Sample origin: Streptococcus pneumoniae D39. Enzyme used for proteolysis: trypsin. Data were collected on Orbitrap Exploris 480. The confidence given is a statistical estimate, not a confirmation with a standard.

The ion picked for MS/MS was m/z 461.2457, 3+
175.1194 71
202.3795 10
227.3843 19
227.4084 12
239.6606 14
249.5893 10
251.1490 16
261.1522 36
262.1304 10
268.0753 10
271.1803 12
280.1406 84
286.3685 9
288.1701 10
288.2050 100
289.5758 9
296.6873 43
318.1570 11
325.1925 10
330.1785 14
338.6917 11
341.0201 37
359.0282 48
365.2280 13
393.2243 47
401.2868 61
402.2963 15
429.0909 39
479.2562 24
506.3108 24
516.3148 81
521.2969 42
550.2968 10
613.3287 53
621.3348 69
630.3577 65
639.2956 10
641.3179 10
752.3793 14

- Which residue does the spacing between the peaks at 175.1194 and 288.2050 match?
  The observed gap, 113.0856, agrees with the residue mass of leucine or isoleucine (L/I), 113.0841.

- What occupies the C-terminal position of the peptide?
  R, arginine.

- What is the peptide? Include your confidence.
  AAHLIDMNDIIR
Confidence in the match: firm, 99%

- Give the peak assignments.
  175.1194 -> y1, 288.2050 -> y2, 401.2868 -> y3, 516.3148 -> y4, 630.3577 -> y5, 280.1406 -> b3, 393.2243 -> b4, 506.3108 -> b5, 621.3348 -> b6, 752.3793 -> b7, 271.1803 -> y2-NH3, 613.3287 -> y5-NH3, 262.1304 -> b3-H2O, 365.2280 -> a4, 251.1490 -> internal HL

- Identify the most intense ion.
  The peak at m/z 288.2050 belongs to y2, i.e. the last 2 residues (IR), charge 1+.

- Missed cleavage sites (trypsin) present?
  Missed cleavages: none.

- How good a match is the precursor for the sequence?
  The expected m/z is 461.2467, making the error -2.2 ppm.